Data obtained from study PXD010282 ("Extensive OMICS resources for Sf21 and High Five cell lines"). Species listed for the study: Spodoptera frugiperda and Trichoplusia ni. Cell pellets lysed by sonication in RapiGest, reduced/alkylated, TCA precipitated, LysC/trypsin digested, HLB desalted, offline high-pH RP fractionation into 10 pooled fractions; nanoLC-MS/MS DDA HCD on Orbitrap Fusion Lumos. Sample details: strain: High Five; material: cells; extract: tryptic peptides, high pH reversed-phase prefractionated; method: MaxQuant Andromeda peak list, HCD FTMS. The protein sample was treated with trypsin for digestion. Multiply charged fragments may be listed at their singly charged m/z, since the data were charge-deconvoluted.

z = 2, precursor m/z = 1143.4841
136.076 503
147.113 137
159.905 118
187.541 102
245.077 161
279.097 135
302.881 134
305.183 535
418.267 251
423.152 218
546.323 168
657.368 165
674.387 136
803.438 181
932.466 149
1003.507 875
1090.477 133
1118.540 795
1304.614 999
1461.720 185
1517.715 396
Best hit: SGYDEGC[Carbamidomethyl]GGVWDAEEQQLSAK
Est. probability: 99%
Mods: carbamidomethylation on C7; Calculated monoisotopic mass: 2284.9543 Da; Intensity explained: 90%; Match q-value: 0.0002; Protein: Cysteine--tRNA ligase, cytoplasmic (LOC113508287, A0A7E5X3M7); Residues: 460-480; Taxon: Trichoplusia ni; Precursor neutral mass: 2284.954 Da
Matched peaks:
136.076: immonium Y
147.113: y(1)
245.077: internal DE
279.097: internal YD
305.183: y(3)
418.267: y(4)
423.152: b(4)
546.323: y(5)
657.368: y(6)-NH3
674.387: y(6)
803.438: y(7)
932.466: y(8)
1003.507: y(9)
1118.540: y(10)
1304.614: y(11)
1517.715: y(14)